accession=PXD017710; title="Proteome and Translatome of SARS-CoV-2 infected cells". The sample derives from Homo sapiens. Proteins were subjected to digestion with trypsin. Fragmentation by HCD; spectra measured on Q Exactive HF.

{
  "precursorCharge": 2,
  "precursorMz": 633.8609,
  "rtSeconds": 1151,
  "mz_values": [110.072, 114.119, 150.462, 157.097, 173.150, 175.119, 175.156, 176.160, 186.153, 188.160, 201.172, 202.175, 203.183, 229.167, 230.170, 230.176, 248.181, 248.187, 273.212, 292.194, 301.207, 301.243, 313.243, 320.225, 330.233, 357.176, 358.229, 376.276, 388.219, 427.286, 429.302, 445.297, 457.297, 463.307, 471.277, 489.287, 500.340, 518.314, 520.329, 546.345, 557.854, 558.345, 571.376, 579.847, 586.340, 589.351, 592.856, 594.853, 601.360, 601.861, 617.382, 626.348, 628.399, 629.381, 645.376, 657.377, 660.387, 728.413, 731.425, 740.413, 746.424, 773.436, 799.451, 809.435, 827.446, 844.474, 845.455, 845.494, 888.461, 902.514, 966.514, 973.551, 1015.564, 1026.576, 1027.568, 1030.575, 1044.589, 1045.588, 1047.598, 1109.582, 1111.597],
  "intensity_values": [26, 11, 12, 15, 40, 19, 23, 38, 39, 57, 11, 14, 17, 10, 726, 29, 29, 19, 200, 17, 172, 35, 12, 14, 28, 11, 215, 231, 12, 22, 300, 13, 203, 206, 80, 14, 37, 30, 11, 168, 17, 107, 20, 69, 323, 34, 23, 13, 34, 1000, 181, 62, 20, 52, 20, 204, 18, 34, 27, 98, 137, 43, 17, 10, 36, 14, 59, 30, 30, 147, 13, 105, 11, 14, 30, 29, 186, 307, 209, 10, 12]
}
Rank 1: [TMT6plex]-AGVEAM[Oxidation]SK[TMT6plex], probability 99%
Formula: C48[13C]8H97N11[15N]2O17S; Calculated monoisotopic mass: 1265.7055 Da; Precursor mass error: +1.4 ppm; Matched intensity: 69%; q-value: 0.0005; Protein's organism: Homo sapiens; Precursor neutral mass: 1265.707 Da; Residues the ladder does not order: none
Annotated peaks:
230.17,intact tag
273.21,a1
301.21,b1
330.23,a2
357.18,internal-GVEA
358.23,b2
376.28,y1
429.30,a3
445.30,y2-H2O
457.30,b3
463.31,y2
546.35,y3-CH4SO
558.35,a4
586.34,b4
601.86,prec-CH4SO²⁺
617.38,y4-CH4SO
629.38,a5
657.38,b5
740.41,b6-CH4SO
746.42,y5-CH4SO
827.45,b7-CH4SO
845.49,y6-CH4SO
902.51,y7-CH4SO
966.51,y7